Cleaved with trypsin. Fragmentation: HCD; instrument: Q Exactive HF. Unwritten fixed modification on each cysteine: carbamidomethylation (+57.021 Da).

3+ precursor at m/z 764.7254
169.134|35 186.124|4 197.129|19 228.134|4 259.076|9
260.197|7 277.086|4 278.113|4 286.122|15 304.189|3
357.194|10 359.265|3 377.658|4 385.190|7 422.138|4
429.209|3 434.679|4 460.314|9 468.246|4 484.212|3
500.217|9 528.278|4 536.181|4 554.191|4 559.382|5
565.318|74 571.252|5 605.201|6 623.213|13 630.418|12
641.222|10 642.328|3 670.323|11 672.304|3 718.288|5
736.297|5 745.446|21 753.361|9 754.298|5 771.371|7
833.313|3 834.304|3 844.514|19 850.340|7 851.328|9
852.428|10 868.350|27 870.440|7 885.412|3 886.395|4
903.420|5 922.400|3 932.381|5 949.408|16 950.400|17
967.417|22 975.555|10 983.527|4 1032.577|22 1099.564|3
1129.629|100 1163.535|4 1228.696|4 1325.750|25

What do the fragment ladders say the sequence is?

With a charge of 3+, the precursor at m/z 764.7254 amounts to 2291.154 Da as a neutral molecule.

Take water plus a proton (19.018) as the start and read the y series from the C-terminus:
y2 260.197: +241.179 = a gap consistent with K + L/I
y3 359.265: +99.068 = V
y4 460.314: +101.049 = T
y5 559.382: +99.068 = V
y6 630.418: +71.036 = A
y7 745.446: +115.028 = D
y8 844.514: +99.068 = V
y9 975.555: +131.041 = M
y10 1032.577: +57.022 = G
y11 1129.629: +97.052 = P
y12 1228.696: +99.067 = V
y13 1325.750: +97.054 = P
From the last y ion up to MH+: 966.41 = an open gap

b series, reading in from the N-terminus, initial value a proton (1.007):
b2 277.086: +276.079 = a gap consistent with E + M(+15.99)
b4 554.191: +277.105 = a gap consistent with N + Y
b5 641.222: +87.031 = S
b7 868.350: +227.128 = a gap consistent with A + R, or L/I + N, or Q + V
b8 967.417: +99.067 = V
b10 1163.535: +196.118 = a gap consistent with P + V

What the steps support is [276.079][277.105]S[227.128]VPVPGMVDAVTV[241.179]; they leave the rest open.

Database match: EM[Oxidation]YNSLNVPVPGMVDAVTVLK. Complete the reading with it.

276.079 Da is EM[Oxidation], whose residues add up to 276.078.
277.105 Da is YN, whose residues add up to 277.106.
227.128 Da is LN, whose residues add up to 227.127.
241.179 Da is LK, whose residues add up to 241.179.
The peptide's calculated mass is 2291.154 Da.

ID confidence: secure
Peaks accounted for:
1129.629,y11
565.318,y11++
169.134,internal-VP-CO
868.350,b7
1325.750,y13
1032.577,y10
967.417,b8
745.446,y7
197.129,internal-VP
844.514,y8
950.400,b8-NH3
949.408,b8-H2O
286.122,internal-PGM
623.213,b5-H2O
630.418,y6
641.222,b5
975.555,y9
500.217,internal-PGMVD
259.076,b2-H2O
460.314,y4
851.328,b7-NH3
385.190,internal-VPGM
850.340,b7-H2O
260.197,y2
571.252,internal-PGMVDA
903.420,b8-CH4SO
736.297,b6-H2O
559.382,y5
1163.535,b10
536.181,b4-H2O
277.086,b2
554.191,b4
278.113,internal-YN
1228.696,y12
228.134,internal-LN
422.138,b3-H2O
359.265,y3
429.209,internal-NSLN